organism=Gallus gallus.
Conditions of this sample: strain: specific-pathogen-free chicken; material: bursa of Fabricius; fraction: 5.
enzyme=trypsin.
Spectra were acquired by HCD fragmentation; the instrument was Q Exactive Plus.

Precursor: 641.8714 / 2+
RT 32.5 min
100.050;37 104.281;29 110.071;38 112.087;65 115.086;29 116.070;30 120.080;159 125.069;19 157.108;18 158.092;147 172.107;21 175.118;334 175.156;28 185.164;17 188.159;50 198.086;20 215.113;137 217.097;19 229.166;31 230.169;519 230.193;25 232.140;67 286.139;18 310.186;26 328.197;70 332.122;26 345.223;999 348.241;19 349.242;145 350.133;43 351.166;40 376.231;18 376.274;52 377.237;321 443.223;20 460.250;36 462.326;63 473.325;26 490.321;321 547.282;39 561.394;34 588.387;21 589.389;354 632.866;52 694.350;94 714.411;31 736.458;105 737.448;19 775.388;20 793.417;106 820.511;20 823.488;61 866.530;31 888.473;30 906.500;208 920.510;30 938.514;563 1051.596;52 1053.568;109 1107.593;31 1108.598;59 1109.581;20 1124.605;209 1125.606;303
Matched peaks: 175.118 y1, 232.140 y2, 345.223 y3, 460.250 y4, 547.282 y5, 694.350 y6, 793.417 y7, 906.500 y8, 377.237 b1, 490.321 b2, 589.389 b3, 736.458 b4, 823.488 b5, 938.514 b6, 1051.596 b7, 157.108 y1-H2O, 158.092 y1-NH3, 215.113 y2-NH3, 328.197 y3-NH3, 443.223 y4-NH3, 920.510 b6-H2O, 349.242 a1, 462.326 a2, 561.394 a3, 632.866 p-H2O(2+), 286.139 internal-DLG, 332.122 internal-FSD-H2O, 350.133 internal-FSD, 112.087 imm R-NH3, 120.080 imm F, 230.169 cleaved tag
Best match: [+229.1629]-FLVFSDLGR - 0.99
Modifications: a TMT 6/10/11-plex tag on the N-terminus
Error: -0.1 ppm
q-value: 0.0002
From protein: VRK serine/threonine kinase 3 (VRK3, A0A8V0Z9B7)
Protein positions: 236-244
Taxon: Gallus gallus